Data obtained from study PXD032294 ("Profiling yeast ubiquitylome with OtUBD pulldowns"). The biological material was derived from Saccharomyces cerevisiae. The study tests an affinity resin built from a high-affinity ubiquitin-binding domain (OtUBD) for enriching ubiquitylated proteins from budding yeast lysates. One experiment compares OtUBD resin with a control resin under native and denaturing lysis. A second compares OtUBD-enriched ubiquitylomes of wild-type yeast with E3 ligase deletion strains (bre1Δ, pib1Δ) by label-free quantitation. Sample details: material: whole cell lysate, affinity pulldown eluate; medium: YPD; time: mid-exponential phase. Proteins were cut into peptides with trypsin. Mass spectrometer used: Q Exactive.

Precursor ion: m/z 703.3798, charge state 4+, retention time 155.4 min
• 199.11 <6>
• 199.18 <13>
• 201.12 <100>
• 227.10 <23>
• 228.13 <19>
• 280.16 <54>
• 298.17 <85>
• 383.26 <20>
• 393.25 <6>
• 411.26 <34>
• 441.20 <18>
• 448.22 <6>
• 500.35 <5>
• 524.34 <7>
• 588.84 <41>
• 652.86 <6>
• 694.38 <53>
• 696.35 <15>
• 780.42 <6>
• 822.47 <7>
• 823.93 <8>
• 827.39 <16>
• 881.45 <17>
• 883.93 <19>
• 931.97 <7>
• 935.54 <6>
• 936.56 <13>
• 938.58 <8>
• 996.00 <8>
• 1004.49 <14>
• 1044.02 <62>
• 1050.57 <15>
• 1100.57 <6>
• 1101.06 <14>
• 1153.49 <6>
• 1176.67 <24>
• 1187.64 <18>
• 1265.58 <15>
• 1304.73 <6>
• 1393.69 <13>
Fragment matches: 694.38 y6, 822.47 y7, 935.54 y8, 1050.57 y9, 1187.64 y10, 780.42 y13(2+), 823.93 y14(2+), 881.45 y15(2+), 1044.02 y18(2+), 696.35 y18(3+), 1100.57 y19(2+), 201.12 b2, 411.26 b4, 393.25 b4-H2O, 383.26 a4, 199.11 PE-CO internal, 227.10 PE internal, 280.16 LPS-H2O internal, 298.17 LPS internal, 441.20 PEVD internal, 1101.06 y19(2+) iso1
Candidate: SILPSILPEVDSMQLHDLKPSYSLK
Confidence: very likely, 90%
Not ruled out: SIPLSILPEVDSMQLHDLKPSYSLK - long shot, 5%
Two adjacent residues could be the other way round.
Chemical formula: C127H208N30O39S; Theoretical neutral mass: 2809.4936 Da; Cleavages seen: 12 of 24; Protein match: GTPase-activating protein BEM2/IPL2 (BEM2, P39960); Residues: 1869-1893; Species: Saccharomyces cerevisiae; Precursor neutral mass: 2809.490 Da; Order not shown by the fragments: S1-I2, L3-P4, S5-I6, P8-V10, M13-L15, P20-K25